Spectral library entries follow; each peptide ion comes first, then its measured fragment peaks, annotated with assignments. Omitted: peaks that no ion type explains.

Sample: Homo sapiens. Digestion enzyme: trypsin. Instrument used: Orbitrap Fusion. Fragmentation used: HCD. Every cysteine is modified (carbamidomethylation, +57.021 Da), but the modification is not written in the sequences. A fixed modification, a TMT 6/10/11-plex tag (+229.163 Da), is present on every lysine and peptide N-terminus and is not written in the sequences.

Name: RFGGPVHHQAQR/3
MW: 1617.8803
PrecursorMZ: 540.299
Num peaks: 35
158.09 10 y1-NH3+
175.12 74 y1+
200.10 9 int QA
230.17 27 intact tag
266.12 29 int HQ
275.12 19 int HH
286.15 10 y2-NH3+
303.18 8 y2+
320.17 54 y5++
324.19 24 b4++
372.72 35 b5++
374.21 34 y3+
386.27 9 b1+
388.70 14 y6++
422.26 15 b6++
482.26 7 b7-NH3++
485.25 11 y4-NH3+
490.79 44 b7++
502.27 86 y4+
516.31 9 b2-NH3+
534.62 24 precursor-NH3+++
559.31 12 b8++
573.33 10 b3-NH3+
622.30 10 y5-NH3+
630.36 48 b4-NH3+
639.33 100 y5+
647.38 10 b4+
727.41 11 b5-NH3+
776.39 29 y6+
815.51 88 a6+
826.48 29 b6-NH3+
843.51 37 b6+
952.57 32 a7+
963.53 9 b7-NH3+
980.56 28 b7+
Assignment confidence: 99%

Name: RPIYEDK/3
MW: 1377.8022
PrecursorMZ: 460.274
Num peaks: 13
136.08 92 immonium Y
193.64 9 b1++
230.17 100 intact tag
376.27 89 y1+
386.27 11 b1+
444.76 20 b5++
491.30 43 y2+
502.27 53 b6++
602.33 23 y3-H2O+
620.34 41 y3+
742.45 11 b4-NH3+
783.41 33 y4+
993.55 9 y6+
Assignment confidence: 99%

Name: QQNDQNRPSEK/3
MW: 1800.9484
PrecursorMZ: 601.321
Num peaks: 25
230.17 81 intact tag
330.23 13 a1+
345.20 15 y4++
358.23 30 b1+
376.27 29 y1+
471.76 6 y6-NH3++
486.28 21 b2+
505.32 15 y2+
544.30 73 y7++
557.28 22 b7++
592.34 17 y3+
595.32 7 precursor-H2O+++
595.65 15 precursor-NH3+++
658.84 6 y9++
671.39 6 y4-H2O+
689.40 100 y4+
698.33 6 b4-NH3+
713.85 9 b10++
714.36 14 y10-NH3++
715.36 71 b4+
828.48 5 y5-NH3+
843.41 11 b5+
929.46 10 a6+
942.51 5 y6-NH3+
957.45 15 b6+
Assignment confidence: 99%

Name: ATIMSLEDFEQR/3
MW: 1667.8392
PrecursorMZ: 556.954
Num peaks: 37
120.08 100 immonium F
158.09 12 y1-NH3+
173.13 25 int SL-CO
175.12 30 y1+
201.12 7 int SL
215.14 5 int TI
227.07 5 int ED-H2O
230.17 30 intact tag
235.11 10 int DF-CO
243.13 5 int LE
245.08 4 int ED
263.10 5 int DF
273.21 6 a1+
277.12 7 int FE
286.15 21 y2-NH3+
301.21 21 b1+
303.18 40 y2+
374.26 7 a2+
384.24 6 b2-H2O+
402.25 74 b2+
414.21 5 y3-H2O+
432.22 15 y3+
487.35 21 a3+
497.33 7 b3-H2O+
515.34 94 b3+
579.29 45 y4+
618.38 7 a4+
646.38 53 b4+
694.32 41 y5+
705.42 8 a5+
715.40 41 b5-H2O+
733.41 41 b5+
805.35 10 y6-H2O+
806.33 5 y6-NH3+
823.36 44 y6+
936.44 4 y7+
1023.48 14 y8+
Assignment confidence: 99%

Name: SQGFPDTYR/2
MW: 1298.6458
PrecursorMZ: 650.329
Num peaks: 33
120.08 20 immonium F
136.08 36 immonium Y
158.09 17 y1-NH3+
175.12 82 y1+
213.09 21 int PD
230.17 67 intact tag
237.12 19 int TY-CO
265.12 9 int TY
289.20 13 a1+
296.12 9 int PDT-H2O
314.13 14 int PDT
317.20 21 b1+
321.15 16 y2-NH3+
338.18 12 y2+
417.26 9 a2+
422.20 6 y3-NH3+
439.23 100 y3+
445.26 15 b2+
474.29 4 a3+
477.20 4 int PDTY
502.28 45 b3+
537.23 5 y4-NH3+
634.28 19 y5-NH3+
641.33 6 precursor-H2O++
641.82 5 precursor-NH3++
798.37 4 y6+
855.39 12 y7+
861.43 56 b6+
944.46 5 b7-H2O+
962.48 13 b7+
966.43 6 y8-NH3+
983.45 8 y8+
1125.53 4 b8+
Assignment confidence: 99%